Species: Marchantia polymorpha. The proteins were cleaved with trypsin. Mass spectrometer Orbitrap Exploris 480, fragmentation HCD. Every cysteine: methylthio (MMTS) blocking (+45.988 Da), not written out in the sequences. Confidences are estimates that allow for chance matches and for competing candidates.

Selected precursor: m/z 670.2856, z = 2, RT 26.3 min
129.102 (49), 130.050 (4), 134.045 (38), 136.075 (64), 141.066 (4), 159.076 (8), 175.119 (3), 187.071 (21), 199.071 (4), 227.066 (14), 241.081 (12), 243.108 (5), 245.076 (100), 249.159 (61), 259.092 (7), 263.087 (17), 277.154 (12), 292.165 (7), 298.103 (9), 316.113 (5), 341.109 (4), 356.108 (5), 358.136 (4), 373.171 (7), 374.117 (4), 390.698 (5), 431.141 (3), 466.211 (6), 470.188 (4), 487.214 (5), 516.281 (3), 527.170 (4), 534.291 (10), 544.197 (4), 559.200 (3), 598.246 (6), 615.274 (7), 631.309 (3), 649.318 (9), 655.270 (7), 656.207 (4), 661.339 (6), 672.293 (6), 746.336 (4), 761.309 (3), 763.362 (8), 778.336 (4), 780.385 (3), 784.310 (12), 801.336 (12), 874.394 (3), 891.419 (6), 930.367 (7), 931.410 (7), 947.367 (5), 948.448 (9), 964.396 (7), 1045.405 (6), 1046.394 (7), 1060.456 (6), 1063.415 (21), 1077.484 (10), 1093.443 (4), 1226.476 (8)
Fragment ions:
y1 +D: 134.045
y2 +E: 263.087
y9: 1063.415
y10 +Y: 1226.476
b2 +LY: 277.154
b4 +KE: 534.291
b5 +D: 649.318
b6 +N: 763.362
b7 +Q: 891.419
b8 +G: 948.448
b9 +E: 1077.484
y2-H2O: 245.076
y3-H2O: 374.117
y4-H2O: 431.141
y5-H2O: 559.200
y9-H2O: 1045.405
y9-NH3: 1046.394
b4-H2O: 516.281
b5-H2O: 631.309
b6-NH3: 746.336
b7-NH3: 874.394
b8-NH3: 931.410
b8-NH3++: 466.211
b9-NH3: 1060.456
a2: 249.159
int GE-CO: 159.076
int GE: 187.071
int EE-H2O: 241.081
int NQ: 243.108
int EE: 259.092
int YK: 292.165
int GEE-H2O: 298.103
int GEE: 316.113
int DNQ: 358.136
int KED: 373.171
int KEDN: 487.214
imm. Y: 136.075
Rank 1: LYKEDNQGEED
Match confidence: 99%
Next best: n/a
Molecular formula: C55H82N14O25
Calculated monoisotopic mass: 1338.5576 Da
Error: -0.7 ppm
Explained intensity: 72%
Precursor neutral mass: 1338.557 Da
Order taken from the database: K3-E4